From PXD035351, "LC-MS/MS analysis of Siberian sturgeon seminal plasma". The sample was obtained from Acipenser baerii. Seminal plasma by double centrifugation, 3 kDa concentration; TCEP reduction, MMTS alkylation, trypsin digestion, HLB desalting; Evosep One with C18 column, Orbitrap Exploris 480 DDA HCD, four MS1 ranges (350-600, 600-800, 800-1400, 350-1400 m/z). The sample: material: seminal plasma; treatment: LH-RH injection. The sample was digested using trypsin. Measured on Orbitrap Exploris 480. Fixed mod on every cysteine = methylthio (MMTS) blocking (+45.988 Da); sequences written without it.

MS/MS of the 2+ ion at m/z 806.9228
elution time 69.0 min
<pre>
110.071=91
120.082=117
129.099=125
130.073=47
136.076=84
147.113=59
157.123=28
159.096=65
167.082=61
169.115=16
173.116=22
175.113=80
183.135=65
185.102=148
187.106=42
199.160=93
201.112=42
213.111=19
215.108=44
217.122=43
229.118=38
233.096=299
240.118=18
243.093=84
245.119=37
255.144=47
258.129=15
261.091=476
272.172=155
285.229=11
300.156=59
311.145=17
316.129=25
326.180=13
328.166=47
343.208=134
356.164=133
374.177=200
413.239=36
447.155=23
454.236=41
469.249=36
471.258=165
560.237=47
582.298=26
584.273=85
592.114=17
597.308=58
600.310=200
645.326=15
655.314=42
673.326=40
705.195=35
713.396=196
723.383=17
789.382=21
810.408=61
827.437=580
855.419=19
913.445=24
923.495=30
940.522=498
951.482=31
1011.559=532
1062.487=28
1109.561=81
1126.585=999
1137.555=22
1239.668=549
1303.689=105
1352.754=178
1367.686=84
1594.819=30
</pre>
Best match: EMLLDALNLEQAPR
Confidence in the match: 0.99
Other possibilities: none close
Mods: none
Molecular formula: C69H117N19O23S
Mass error: +1.2 ppm
Share of listed intensity explained: 71%
Bond coverage: 10 of 13
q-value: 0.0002
Protein match: Uncharacterized protein (EOD39_19357, A0A444UYH2)
Protein positions: 41-54
Stretches of unproven order: E1-M2, E10-Q11, P13-R14
Peak identities: 229.118 int LD, 233.096 a2, 255.144 y2-NH3, 261.091 b2, 272.172 y2, 300.156 int LDA, 326.180 y3-NH3, 343.208 y3, 356.164 b3-H2O, 374.177 b3, 413.239 int LLDA, 469.249 b4-H2O, 582.298 y5-H2O, 584.273 b5-H2O, 600.310 y5, 645.326 a6, 655.314 b6-H2O, 673.326 b6, 713.396 y6, 810.408 y7-NH3, 827.437 y7, 923.495 y8-NH3, 940.522 y8, 1011.559 y9, 1109.561 y10-NH3, 1126.585 y10, 1239.668 y11, 1352.754 y12